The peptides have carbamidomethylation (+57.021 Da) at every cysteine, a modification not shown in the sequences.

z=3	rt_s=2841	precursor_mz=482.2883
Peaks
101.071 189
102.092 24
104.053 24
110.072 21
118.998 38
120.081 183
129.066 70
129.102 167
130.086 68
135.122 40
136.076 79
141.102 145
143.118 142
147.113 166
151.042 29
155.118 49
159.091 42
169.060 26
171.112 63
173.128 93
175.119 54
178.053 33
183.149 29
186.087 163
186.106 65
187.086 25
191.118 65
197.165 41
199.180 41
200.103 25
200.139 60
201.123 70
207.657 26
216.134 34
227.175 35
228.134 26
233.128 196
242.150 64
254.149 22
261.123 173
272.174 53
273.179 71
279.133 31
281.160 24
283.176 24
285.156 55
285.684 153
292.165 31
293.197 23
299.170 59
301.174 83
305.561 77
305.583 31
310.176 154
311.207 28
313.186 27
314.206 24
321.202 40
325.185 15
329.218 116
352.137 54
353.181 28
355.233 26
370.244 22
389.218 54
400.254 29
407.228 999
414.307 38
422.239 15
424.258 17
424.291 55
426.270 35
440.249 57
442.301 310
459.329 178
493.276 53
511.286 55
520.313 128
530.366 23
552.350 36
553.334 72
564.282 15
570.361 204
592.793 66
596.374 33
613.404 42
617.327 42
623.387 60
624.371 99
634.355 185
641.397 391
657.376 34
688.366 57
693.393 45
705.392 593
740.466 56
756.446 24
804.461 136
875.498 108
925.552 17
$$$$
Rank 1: KSLLQAVANLPYK
Confidence: very strong, 99%
Other possibilities: n/a
Chemical formula: C67H113N17O18 | Theoretical neutral mass: 1443.8449 Da | Mass error: -1.3 ppm | Explained intensity: 74% | Cleavages seen: 11 of 12 | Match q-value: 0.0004 | From protein: Collagen alpha-1(XII) chain (Col12a1, Q60847) | Residues: 1260-1272 | Taxon: Mus musculus | Residues the ladder does not order: K1-S2
Annotated peaks:
y1	147.113
y2	310.176
y3	407.228
y4	520.313
y5	634.355
y6	705.392
y7	804.461
y8	875.498
b2	216.134
b3	329.218
b4	442.301
b5	570.361
b5^2+	285.684
b6	641.397
b6^2+	321.202
b7	740.466
b9	925.552
y1-18	129.102
y1-17	130.086
y2-18	292.165
y3-18	389.218
y5-17	617.327
y6-17	688.366
b3-18	311.207
b4-18	424.291
b5-18	552.350
b5-17	553.334
b6-18	623.387
b6-17	624.371
a4	414.307
a6	613.404
int AV-28	143.118
int AV	171.112
int SL-28	173.128
int AN	186.087
int LL-28	199.180
int QA	200.103
int NL-28	200.139
int SL	201.123
int LL	227.175
int NL	228.134
int PY-28	233.128
int LQ	242.150
int PY	261.123
int VAN	285.156
int QAV	299.170
int LQA	313.186
int SLL	314.206
int NLP	325.185
int LLQ	355.233
int LLQA	426.270
immonium Q	101.071
immonium Y	136.076

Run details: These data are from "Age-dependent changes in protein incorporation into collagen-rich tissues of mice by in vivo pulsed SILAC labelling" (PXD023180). Sampled organism(s): Mus musculus. The sample: treatment: pulsed SILAC heavy lysine diet. Proteins were subjected to digestion with trypsin. Fragmentation was done with HCD.